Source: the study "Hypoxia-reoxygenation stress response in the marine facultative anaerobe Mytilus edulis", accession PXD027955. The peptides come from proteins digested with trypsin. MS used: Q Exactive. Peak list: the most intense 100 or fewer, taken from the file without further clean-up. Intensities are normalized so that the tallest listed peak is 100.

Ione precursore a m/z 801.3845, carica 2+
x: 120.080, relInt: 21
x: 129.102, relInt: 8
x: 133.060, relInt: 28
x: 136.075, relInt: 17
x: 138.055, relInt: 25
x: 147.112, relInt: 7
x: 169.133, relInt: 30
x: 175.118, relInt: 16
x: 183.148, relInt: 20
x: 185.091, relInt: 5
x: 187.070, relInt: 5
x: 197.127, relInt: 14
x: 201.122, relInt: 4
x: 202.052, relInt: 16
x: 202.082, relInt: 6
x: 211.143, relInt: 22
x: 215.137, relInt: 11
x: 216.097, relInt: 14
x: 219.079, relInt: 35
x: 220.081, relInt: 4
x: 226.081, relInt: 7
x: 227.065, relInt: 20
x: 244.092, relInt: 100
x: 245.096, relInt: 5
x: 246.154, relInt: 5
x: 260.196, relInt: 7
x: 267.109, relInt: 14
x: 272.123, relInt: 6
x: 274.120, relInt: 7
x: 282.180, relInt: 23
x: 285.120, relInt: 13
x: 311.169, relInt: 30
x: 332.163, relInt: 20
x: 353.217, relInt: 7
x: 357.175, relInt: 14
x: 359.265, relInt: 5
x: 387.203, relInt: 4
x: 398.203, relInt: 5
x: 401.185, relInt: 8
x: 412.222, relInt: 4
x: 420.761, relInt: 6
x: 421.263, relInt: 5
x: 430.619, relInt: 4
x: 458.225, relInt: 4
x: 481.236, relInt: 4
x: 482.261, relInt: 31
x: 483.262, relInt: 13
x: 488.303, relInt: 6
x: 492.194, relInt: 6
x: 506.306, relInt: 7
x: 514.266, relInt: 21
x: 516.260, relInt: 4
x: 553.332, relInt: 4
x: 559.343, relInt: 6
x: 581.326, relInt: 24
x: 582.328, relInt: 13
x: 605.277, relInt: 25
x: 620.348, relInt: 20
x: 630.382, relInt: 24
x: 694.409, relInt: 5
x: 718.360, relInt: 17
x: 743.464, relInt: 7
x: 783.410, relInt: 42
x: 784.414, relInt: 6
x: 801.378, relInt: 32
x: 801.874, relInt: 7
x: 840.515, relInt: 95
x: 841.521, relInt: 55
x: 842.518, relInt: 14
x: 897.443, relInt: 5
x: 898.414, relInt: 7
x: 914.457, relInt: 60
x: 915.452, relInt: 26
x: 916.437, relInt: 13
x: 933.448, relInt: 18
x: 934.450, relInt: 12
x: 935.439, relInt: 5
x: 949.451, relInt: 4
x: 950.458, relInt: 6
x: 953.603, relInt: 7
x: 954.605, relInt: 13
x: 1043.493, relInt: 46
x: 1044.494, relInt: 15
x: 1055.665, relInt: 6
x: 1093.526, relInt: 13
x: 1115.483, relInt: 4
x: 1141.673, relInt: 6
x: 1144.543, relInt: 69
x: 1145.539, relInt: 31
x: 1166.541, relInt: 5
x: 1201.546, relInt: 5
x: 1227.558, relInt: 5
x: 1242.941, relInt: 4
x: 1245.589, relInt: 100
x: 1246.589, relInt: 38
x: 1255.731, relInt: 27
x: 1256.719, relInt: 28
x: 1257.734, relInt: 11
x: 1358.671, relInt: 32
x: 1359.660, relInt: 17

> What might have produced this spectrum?
DQLTTEMYNFIAR
P(correct): 99%

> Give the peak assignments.
F immonium 120.080
Y immonium 136.075
y1 175.118
a2 216.097
b2-H2O 226.081
b2-NH3 227.065
b2 244.092
b2 13C 245.096
y2 246.154
b3 357.175
b4 458.225
y4 506.306
y5 620.348
y6 783.410
y6 13C 784.414
precursor++ 801.378
precursor++ 13C 801.874
y7 914.457
y7 13C 915.452
y8 1043.493
y8 13C 1044.494
y9 1144.543
y9 13C 1145.539
y10 1245.589
y10 13C 1246.589
y11 1358.671

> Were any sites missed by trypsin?
No site was missed.

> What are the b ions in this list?
b2, b3 and b4.

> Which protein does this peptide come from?
ARHGAP44 (MEDL_34621, A0A8S3SK59), residues 201 to 213; number of other genes with the same peptide: 1.

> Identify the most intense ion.
m/z 1245.589 is y10: the last 10 residues (TTEMYNFIAR), charge 1+.